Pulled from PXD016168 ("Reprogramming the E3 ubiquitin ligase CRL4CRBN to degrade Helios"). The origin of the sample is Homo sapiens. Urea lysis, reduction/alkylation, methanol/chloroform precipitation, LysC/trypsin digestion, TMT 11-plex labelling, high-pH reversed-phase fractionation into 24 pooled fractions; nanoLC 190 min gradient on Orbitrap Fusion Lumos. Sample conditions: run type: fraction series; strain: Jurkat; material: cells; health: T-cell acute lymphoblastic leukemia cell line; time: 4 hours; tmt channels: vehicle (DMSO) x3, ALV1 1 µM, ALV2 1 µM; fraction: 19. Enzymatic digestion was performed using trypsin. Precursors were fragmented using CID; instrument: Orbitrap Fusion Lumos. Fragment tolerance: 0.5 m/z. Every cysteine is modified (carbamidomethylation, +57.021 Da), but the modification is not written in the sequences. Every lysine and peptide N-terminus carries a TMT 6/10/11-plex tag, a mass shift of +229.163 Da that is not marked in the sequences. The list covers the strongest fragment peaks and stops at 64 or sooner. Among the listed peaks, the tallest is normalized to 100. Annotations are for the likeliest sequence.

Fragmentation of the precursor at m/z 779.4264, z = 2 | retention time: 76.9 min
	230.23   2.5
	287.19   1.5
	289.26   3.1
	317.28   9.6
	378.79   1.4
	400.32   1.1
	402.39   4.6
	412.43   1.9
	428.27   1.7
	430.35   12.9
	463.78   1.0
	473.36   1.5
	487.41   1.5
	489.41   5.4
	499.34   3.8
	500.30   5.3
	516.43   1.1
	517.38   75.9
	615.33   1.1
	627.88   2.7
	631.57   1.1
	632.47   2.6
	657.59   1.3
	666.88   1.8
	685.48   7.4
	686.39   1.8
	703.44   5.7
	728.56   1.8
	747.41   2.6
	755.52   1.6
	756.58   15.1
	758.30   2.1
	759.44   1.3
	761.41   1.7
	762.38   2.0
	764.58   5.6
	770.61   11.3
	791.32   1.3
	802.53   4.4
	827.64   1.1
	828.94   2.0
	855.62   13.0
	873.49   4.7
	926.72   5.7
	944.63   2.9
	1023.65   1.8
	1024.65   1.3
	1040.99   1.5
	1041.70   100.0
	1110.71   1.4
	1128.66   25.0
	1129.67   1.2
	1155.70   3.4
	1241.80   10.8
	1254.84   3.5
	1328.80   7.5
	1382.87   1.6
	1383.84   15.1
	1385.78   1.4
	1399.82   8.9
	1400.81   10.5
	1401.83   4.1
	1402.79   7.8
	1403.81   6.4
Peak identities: y5 (632.47), y6 (703.44), y7 (802.53), y8 (873.49), y9 (944.63), y11 (1128.66), y12 (1241.80), b1 (317.28), b2 (430.35), b6 (756.58), b7 (855.62), b8 (926.72), b10 (1155.70), b11 (1254.84), b12 (1383.84), y4-NH3 (500.30), a1 (289.26), a2 (402.39), a3 (489.41), y4 or b3 (517.38), y10 or b9 (1041.70), parent-H2O++ (770.61), y11 isotope (1129.67)
Leading candidate: SLSPAAVADNVER (0.99)
Error: +1.4 ppm
Intensity explained: 75%
Bonds covered: 10 of 12
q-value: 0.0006
From protein: Bifunctional arginine demethylase and lysyl-hydroxylase JMJD6 (JMJD6, Q6NYC1)
Organism: Homo sapiens
Neutral mass: 1556.838 Da